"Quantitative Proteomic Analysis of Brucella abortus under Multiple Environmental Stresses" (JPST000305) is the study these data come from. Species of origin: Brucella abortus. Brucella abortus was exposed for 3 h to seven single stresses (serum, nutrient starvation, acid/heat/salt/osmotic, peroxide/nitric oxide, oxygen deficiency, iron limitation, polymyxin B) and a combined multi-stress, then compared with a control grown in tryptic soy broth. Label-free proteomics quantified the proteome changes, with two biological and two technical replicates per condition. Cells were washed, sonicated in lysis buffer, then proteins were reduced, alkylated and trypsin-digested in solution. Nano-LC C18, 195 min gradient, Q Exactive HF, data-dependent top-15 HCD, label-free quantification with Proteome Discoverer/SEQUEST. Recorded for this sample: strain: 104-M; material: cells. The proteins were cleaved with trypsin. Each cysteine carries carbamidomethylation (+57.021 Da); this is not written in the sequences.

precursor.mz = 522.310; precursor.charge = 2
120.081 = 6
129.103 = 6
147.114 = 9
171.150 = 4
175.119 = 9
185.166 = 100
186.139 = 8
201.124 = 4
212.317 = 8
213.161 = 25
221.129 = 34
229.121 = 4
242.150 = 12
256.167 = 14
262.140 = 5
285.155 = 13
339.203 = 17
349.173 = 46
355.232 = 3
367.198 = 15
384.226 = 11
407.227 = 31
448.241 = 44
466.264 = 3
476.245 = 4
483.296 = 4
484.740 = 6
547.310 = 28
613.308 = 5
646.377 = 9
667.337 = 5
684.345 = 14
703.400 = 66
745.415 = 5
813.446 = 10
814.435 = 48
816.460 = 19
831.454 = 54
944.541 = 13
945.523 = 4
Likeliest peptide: VLQGVVVSDK (secure)
Modifications: none | Elemental formula: C46H82N12O15 | Calculated monoisotopic mass: 1042.6023 Da | Intensity explained: 76% | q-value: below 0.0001 | Source protein: Small ribosomal subunit protein uS17 (rpsQ, Q57CR7) | Measured neutral mass: 1042.605 Da
Annotated peaks: 147.114 [y1 +K]; 262.140 [y2 +D]; 349.173 [y3 +S]; 448.241 [y4 +V]; 547.310 [y5 +V]; 646.377 [y6 +V]; 703.400 [y7 +G]; 831.454 [y8 +Q]; 944.541 [y9 +L]; 213.161 [b2 +VL]; 129.103 [y1-H2O]; 813.446 [y8-H2O]; 814.435 [y8-NH3]; 407.227 [y8-H2O^2+]; 185.166 [a2]; 242.150 [internal LQ]; 256.167 [internal GVV]; 285.155 [internal QGV]; 355.232 [internal GVVV]; 384.226 [internal QGVV]